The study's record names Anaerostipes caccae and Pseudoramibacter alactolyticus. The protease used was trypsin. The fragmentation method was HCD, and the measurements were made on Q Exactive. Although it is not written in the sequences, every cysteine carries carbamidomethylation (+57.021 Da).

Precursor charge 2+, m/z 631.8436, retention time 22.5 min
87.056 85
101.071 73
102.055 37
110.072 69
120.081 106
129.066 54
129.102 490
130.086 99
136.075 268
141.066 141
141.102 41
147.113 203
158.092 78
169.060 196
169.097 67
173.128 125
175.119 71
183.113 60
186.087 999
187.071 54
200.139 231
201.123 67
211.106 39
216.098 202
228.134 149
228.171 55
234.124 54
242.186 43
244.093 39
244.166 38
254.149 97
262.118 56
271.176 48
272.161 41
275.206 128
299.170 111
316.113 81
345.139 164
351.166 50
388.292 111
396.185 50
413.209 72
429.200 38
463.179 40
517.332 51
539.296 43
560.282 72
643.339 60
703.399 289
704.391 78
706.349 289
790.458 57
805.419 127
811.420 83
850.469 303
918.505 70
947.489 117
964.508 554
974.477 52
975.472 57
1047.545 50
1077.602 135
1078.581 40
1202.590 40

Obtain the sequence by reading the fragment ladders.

The precursor, m/z 631.8436 with charge state 2+, has neutral mass 1261.673 Da.

y-ion ladder, read starting at the C-terminus, from H2O plus a proton (19.018):
y1 147.113: +128.095 = K
y2 275.206: +128.093 = K
y3 388.292: +113.086 = L/I
y4 517.332: +129.040 = E
y? 703.399: +186.067 = perhaps W, or A + D, or E + G (order unknown)
y? 850.469: +147.070 = F
y? 964.508: +114.039 = N
y? 1077.602: +113.094 = L/I
How far from the last y ion to MH+? 185.08 = perhaps A + N, or G + Q (order unknown)

The b-ion series, read from the N-terminus, with a start of 1.007 (one proton):
b2 186.087: +185.080 = perhaps A + N, or G + Q (order unknown)
b3 299.170: +113.083 = L/I
b4 413.209: +114.039 = N
b5 560.282: +147.073 = F

So far the sequence reads [gap 185.080]LNF[gap 186.067]ELKK, with masses in place of the unread parts. L is written for L/I.

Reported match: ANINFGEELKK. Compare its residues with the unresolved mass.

- AN: calculated 185.080, observed 185.080
- GE: calculated 186.064, observed 186.067
The peptide's calculated mass is 1261.667 Da.

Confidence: very high, 99%
Ion assignments: immonium N (87.056), immonium E (102.055), immonium F (120.081), y1-H2O (129.102), y1-NH3 (130.086), y1 (147.113), a2 (158.092), b2-NH3 (169.060), b2 (186.087), int GE (187.071), int NI-CO (200.139), int NI (228.134), int NF-CO (234.124), int LK (242.186), int NF (262.118), a3 (271.176), y2 (275.206), b3 (299.170), int GEE (316.113), y3 (388.292), b4-NH3 (396.185), b4 (413.209), int GEEL (429.200), int FGEE (463.179), y4 (517.332), y9 2+ (539.296), b5 (560.282), y6 (703.399), y7 (850.469), y8-NH3 (947.489), y8 (964.508), y9 (1077.602)